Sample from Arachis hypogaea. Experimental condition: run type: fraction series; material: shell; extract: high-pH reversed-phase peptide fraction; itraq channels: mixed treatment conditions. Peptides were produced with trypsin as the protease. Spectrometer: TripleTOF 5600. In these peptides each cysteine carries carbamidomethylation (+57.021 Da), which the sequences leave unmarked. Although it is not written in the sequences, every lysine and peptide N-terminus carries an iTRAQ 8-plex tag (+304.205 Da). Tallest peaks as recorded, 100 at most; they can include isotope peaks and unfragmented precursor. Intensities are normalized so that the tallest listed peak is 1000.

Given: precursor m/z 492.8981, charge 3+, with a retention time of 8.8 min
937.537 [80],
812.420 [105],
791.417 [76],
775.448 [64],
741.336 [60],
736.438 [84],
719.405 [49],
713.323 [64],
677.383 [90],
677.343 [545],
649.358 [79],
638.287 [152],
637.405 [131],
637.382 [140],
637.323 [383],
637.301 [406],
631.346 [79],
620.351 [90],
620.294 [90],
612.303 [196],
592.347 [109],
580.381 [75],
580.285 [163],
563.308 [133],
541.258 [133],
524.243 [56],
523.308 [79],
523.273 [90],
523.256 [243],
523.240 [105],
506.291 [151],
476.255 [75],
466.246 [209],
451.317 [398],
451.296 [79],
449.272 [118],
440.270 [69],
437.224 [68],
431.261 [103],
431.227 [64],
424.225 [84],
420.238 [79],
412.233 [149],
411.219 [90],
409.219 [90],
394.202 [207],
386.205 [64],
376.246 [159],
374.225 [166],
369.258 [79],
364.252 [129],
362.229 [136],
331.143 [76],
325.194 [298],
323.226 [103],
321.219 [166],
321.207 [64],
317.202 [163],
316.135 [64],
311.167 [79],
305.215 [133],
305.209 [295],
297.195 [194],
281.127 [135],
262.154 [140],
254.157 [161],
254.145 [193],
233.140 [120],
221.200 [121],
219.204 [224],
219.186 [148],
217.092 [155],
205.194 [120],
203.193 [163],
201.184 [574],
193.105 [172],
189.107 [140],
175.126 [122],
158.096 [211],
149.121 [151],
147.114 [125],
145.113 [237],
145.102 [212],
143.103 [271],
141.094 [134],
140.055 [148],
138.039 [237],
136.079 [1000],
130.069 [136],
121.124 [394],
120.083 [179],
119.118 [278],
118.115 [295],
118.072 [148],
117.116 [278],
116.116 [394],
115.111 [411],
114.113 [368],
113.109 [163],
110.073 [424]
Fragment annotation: 262.154 = y2, 409.219 = y3, 466.246 = y4, 523.256 = y5, 580.285 = y6, 637.301 = y7, 449.272 = b2, 506.291 = b3, 563.308 = b4, 677.343 = b6, 431.261 = b2-H2O, 364.252 = a1, 649.358 = a6, 305.215 = tag ion, 113.109 = reporter, 114.113 = reporter, 115.111 = reporter, 116.116 = reporter, 117.116 = reporter, 118.115 = reporter, 119.118 = reporter
Peptide: SGGGGGYGGGGFSR
Estimated probability: 99%
PTMs: only the fixed ones | Error: -22.7 ppm | Bond coverage: 10 of 13 | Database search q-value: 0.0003